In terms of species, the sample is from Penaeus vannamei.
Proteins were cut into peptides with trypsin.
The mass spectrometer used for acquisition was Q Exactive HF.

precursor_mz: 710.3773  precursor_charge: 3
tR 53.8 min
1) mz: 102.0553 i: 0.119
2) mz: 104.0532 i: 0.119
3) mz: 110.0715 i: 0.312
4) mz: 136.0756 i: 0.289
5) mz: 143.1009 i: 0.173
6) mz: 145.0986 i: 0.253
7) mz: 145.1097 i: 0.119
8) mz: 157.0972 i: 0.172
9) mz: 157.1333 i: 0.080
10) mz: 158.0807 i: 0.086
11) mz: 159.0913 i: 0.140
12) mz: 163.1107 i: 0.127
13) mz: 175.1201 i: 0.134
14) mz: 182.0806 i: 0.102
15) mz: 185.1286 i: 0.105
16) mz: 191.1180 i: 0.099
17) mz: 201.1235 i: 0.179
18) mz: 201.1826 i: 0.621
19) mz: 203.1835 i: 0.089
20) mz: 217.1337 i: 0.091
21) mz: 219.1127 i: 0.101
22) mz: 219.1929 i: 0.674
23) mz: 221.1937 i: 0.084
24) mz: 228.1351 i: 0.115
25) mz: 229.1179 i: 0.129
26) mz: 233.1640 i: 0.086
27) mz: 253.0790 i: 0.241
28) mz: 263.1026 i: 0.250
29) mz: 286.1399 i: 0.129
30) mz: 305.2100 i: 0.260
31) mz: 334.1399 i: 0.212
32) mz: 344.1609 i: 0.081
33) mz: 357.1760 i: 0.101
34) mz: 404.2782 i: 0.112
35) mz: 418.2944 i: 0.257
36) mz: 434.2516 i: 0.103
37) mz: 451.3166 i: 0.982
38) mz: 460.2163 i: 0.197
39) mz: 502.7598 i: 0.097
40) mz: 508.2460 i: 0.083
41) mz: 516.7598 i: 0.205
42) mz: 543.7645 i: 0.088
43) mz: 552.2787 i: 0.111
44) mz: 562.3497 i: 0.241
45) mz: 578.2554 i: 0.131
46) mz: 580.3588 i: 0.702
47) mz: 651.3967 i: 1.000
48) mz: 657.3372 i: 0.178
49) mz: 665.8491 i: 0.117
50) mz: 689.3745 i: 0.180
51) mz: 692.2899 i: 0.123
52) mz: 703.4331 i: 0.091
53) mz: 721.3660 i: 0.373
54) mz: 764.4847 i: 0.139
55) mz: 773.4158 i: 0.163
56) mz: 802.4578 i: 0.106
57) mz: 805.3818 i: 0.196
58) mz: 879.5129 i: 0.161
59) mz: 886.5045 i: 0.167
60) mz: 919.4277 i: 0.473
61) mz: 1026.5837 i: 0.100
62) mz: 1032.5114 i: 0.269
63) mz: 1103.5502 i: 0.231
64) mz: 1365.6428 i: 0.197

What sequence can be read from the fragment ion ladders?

Converting the precursor at m/z 710.3773 (3+) to neutral mass gives 2128.110 Da.

With water plus a proton (19.018) as the starting point, the y ladder from the C-terminus reads:
y1 451.3166: +432.2988 = K(+304.21)
y2 580.3588: +129.0422 = E
y3 651.3967: +71.0379 = A
y4 764.4847: +113.0880 = L/I
y5 879.5129: +115.0282 = D
y6 1026.5837: +147.0708 = F
Between the last y ion and the whole peptide (MH+): 1102.53 = a gap that this step does not resolve

b-ion series, N-terminus onward, starting at 1.007 (a proton):
b? 578.2554: +577.2481 = a gap that this step does not resolve
b? 692.2899: +114.0345 = N
b? 805.3818: +113.0919 = L/I
b? 919.4277: +114.0459 = N
b? 1032.5114: +113.0837 = L/I
b? 1103.5502: +71.0388 = A
b? 1365.6428: +262.0926 = a gap consistent with D + F, or M + M

So far the sequence reads [577.2481]NLNLAFDLAEK(+304.21), with masses in place of the unread parts. L stands for leucine or isoleucine, which have the same mass.

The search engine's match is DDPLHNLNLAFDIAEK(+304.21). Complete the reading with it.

The gap of 577.2481 is DDPLH, calculated 577.250.
Whole peptide: calculated 2128.111 Da, measured 2128.110.

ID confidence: 0.99
Interpreted peaks:
y3: 651.3967
y1: 451.3166
y2: 580.3588
b8: 919.4277
imm. H: 110.0715
b9: 1032.5114
tag ion: 305.2100
int FD: 263.1026
y2-H2O: 562.3497
b10: 1103.5502
int AFD: 334.1399
b9 2+: 516.7598
b12: 1365.6428
b8 2+: 460.2163
b7: 805.3818
int PLHNLN: 689.3745
int DI-CO: 201.1235
y5: 879.5129
y4: 764.4847
b5: 578.2554
int DI: 229.1179
b6: 692.2899
imm. E: 102.0553
int NL: 228.1351
b10 2+: 552.2787
int LA: 185.1286
int AF: 219.1127
y6: 1026.5837
int AF-CO: 191.1180
b10-NH3 2+: 543.7645
b9-NH3 2+: 508.2460
int LA-CO: 157.1333